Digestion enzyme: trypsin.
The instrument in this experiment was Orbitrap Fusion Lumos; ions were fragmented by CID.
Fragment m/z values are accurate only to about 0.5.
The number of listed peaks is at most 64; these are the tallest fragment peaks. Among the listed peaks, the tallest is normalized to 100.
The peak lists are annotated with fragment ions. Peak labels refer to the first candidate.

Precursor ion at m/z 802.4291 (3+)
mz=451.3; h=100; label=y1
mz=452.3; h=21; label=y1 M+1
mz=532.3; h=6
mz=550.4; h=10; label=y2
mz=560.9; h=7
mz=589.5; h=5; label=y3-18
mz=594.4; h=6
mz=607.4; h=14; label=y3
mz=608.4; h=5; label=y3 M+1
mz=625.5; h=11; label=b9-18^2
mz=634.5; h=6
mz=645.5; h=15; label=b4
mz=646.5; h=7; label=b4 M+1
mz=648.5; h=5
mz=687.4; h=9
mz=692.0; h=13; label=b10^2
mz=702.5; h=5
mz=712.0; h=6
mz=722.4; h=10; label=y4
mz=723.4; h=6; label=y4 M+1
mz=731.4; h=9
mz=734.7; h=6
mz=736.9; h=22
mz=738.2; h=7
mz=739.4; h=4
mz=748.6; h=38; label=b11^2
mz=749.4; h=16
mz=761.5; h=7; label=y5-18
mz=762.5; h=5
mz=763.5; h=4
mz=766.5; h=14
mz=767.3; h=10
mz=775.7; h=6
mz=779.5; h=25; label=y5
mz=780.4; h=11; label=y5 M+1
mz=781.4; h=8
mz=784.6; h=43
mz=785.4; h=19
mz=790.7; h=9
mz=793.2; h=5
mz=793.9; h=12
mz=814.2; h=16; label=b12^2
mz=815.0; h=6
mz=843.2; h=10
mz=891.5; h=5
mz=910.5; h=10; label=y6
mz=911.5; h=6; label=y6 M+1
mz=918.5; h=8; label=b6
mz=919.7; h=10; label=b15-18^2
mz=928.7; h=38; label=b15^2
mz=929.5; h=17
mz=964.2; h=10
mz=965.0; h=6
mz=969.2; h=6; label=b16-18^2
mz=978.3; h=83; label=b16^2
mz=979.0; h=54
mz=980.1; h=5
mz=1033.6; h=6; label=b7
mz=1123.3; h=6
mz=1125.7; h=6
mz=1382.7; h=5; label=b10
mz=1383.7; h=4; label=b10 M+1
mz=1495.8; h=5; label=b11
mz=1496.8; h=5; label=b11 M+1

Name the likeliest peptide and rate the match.
[+304.2071]-GGILC[+57.0215]LDSFDIMGDGVK[+304.2071]
Match probability: 99%
Also possible: -